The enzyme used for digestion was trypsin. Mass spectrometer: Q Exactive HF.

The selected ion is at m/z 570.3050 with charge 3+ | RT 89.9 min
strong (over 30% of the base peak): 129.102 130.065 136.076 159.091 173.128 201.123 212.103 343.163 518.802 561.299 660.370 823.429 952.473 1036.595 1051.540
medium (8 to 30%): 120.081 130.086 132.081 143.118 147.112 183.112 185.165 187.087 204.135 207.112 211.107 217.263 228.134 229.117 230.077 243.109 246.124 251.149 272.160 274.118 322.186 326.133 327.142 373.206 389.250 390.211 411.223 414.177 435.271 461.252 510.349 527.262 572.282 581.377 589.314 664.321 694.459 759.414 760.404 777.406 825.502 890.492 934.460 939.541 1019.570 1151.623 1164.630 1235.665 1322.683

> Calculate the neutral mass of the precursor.
M = (m/z − 1.00728) × 3 = 1707.893 Da.

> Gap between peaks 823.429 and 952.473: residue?
A difference of 129.044 is observed; it matches glutamate (E), residue mass 129.043.

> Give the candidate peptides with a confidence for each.
LSWSALVEYVGDNKK
Match confidence: 90%

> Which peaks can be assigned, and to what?
147.112 y1 +K
389.250 y3 +NK
561.299 y5 +GD
660.370 y6 +V
823.429 y7 +Y
952.473 y8 +E
1051.540 y9 +V
1164.630 y10 +L
1235.665 y11 +A
1322.683 y12 +S
201.123 b2 +LS
129.102 y1-H2O
130.086 y1-NH3
934.460 y8-H2O
183.112 b2-H2O
527.262 b5-H2O
173.128 a2
272.160 internal SAL
136.076 Y immonium
159.091 W immonium

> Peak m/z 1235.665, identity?
At m/z 1235.665 the ion is y11, which denotes the last 11 residues (ALVEYVGDNKK), charge 1+.

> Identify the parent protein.
TcaA 4th domain-containing protein (IGS65_005415, A0AAX1JZY9), residues 519 to 533.

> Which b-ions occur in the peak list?
b2.

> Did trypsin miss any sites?
Yes, 1: after K14.